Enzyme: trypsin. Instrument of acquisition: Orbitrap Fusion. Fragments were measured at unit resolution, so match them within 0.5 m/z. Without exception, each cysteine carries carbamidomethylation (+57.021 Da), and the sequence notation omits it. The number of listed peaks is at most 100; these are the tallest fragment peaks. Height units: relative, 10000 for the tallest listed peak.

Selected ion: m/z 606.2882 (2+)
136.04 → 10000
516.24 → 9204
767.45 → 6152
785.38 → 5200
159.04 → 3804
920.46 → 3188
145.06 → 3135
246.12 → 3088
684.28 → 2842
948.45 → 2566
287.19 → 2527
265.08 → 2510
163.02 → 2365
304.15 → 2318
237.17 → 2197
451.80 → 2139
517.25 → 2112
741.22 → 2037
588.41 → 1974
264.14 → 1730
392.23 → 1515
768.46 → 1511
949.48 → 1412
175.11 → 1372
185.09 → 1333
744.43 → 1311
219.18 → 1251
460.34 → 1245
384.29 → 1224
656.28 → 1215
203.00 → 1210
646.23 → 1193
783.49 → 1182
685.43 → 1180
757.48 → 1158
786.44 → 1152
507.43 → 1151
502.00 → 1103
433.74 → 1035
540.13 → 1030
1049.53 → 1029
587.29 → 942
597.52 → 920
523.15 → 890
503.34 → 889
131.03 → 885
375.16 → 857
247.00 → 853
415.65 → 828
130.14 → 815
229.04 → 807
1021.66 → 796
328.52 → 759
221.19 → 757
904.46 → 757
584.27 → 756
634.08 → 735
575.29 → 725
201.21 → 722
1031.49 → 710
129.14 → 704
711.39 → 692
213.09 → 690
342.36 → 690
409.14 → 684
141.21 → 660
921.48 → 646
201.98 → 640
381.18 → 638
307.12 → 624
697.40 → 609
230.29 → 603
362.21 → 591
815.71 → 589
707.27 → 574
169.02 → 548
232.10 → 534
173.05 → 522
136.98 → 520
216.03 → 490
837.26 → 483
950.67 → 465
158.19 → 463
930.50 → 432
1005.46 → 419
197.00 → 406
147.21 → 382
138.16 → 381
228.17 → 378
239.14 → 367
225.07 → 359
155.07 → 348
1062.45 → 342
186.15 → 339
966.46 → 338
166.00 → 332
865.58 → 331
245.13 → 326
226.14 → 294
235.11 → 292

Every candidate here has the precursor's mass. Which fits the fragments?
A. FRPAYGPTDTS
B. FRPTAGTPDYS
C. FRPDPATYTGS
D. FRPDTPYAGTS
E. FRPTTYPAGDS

C, that is, FRPDPATYTGS. Compare the matched b and y ions: 3 for A, 4 for B, 10 for C, 6 for D and 3 for E.

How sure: 0.99
Identified fragments:
136.04 → imm. Y
145.06 → y2-H2O
163.02 → y2
246.12 → y3-H2O
264.14 → y3
287.19 → b2-NH3
304.15 → b2
384.29 → b3-NH3
409.14 → y4-H2O
516.24 → b4
517.25 → b4+i
597.52 → precursor-H2O^2
684.28 → b6
685.43 → b6+i
767.45 → b7-H2O
768.46 → b7-H2O+i
785.38 → b7
786.44 → b7+i
920.46 → a8
930.50 → b8-H2O
948.45 → b8
949.48 → b8+i
1031.49 → b9-H2O
1049.53 → b9